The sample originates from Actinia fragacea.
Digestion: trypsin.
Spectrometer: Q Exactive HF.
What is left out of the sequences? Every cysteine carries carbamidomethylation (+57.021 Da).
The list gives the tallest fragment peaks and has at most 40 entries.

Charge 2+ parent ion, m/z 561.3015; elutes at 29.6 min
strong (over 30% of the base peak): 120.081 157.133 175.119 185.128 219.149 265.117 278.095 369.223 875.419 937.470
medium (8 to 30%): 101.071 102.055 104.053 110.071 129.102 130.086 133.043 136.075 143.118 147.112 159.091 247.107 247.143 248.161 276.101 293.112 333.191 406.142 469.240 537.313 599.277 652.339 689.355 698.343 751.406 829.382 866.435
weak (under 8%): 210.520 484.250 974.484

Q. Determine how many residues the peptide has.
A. Number of residues: 10.

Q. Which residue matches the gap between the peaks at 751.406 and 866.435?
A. The step is 115.029; aspartate (D) has residue mass 115.027 and matches it.

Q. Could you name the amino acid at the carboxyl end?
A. R (arginine).

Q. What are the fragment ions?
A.
| m/z | ion |
|---|---|
| 120.081 | immonium F |
| 157.133 | a2 |
| 175.119 | y1 |
| 185.128 | b2 |
| 469.240 | y8^2 |
| 537.313 | y4 |
| 652.339 | y5 |
| 751.406 | y6 |
| 866.435 | y7 |
| 937.470 | y8 |

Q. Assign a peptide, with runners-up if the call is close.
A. ALADVDSFKR (confidence 0.99)

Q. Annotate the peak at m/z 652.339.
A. The peak at m/z 652.339 comes from y5, that is, the last 5 residues (DSFKR), charge 1+.

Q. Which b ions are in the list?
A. b2.